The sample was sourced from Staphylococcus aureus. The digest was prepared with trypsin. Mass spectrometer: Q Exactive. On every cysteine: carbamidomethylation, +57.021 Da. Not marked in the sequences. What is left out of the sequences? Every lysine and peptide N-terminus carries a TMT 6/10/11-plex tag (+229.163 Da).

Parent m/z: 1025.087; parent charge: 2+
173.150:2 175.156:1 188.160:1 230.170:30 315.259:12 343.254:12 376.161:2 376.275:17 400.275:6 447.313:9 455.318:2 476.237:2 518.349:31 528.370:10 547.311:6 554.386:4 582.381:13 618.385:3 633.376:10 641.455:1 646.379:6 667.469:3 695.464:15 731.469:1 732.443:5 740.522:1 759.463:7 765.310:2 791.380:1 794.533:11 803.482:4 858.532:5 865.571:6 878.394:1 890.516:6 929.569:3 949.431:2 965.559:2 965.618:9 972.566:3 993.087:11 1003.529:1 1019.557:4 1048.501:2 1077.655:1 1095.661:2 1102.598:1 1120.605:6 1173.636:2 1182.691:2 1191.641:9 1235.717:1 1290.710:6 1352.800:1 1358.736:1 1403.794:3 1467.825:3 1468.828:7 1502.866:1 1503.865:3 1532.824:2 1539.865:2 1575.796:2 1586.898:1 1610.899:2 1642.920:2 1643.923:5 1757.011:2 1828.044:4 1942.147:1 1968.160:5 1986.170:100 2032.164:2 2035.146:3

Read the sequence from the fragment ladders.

Precursor m/z = 1025.087, charge = 2+, neutral mass = 2048.159 Da.

y ions read from the C-terminal end; the starting point is water plus a proton (19.018):
y1 376.275: +357.257 = K(+229.16)
y2 447.313: +71.038 = A
y3 518.349: +71.036 = A
y4 633.376: +115.027 = D
y5 732.443: +99.067 = V
y6 803.482: +71.039 = A
y7 890.516: +87.034 = S
y8 1019.557: +129.041 = E
y9 1120.605: +101.048 = T
y10 1191.641: +71.036 = A
y11 1290.710: +99.069 = V
y12 1403.794: +113.084 = L/I
y13 1502.866: +99.072 = V
Remainder from the last y ion to MH+: 546.30 = perhaps M + W, after taking off the terminal +229.16 (order unknown)

b ions read from the N-terminal end; the starting point is a proton (1.007):
b1 343.254: +342.247 = L/I with the terminal +229.16
b2 400.275: +57.021 = G
b3 547.311: +147.036 = M(+15.99)
b4 646.379: +99.068 = V
b5 759.463: +113.084 = L/I
b6 858.532: +99.069 = V
b7 929.569: +71.037 = A

So the match is IGM[+15.9949]VIVATESAVDAAK, and its mass works out to 2048.159 Da. The ladders do not distinguish L from I.

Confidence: 0.99
Fragment assignments: 230.17: cleaved tag; 315.26: a1; 343.25: b1; 376.28: y1; 400.28: b2; 447.31: y2; 518.35: y3; 547.31: b3; 582.38: b4-CH4SO; 618.39: a4; 633.38: y4; 646.38: b4; 695.46: b5-CH4SO; 731.47: a5; 732.44: y5; 759.46: b5; 794.53: b6-CH4SO; 803.48: y6; 858.53: b6; 865.57: b7-CH4SO; 890.52: y7; 929.57: b7; 993.09: precursor-CH4SO 2+; 1019.56: y8; 1095.66: b9-CH4SO; 1102.60: y9-H2O; 1120.61: y9; 1173.64: y10-H2O; 1182.69: b10-CH4SO; 1191.64: y10; 1290.71: y11; 1352.80: b12-CH4SO; 1403.79: y12; 1467.83: b13-CH4SO; 1502.87: y13; 1642.92: y15-CH4SO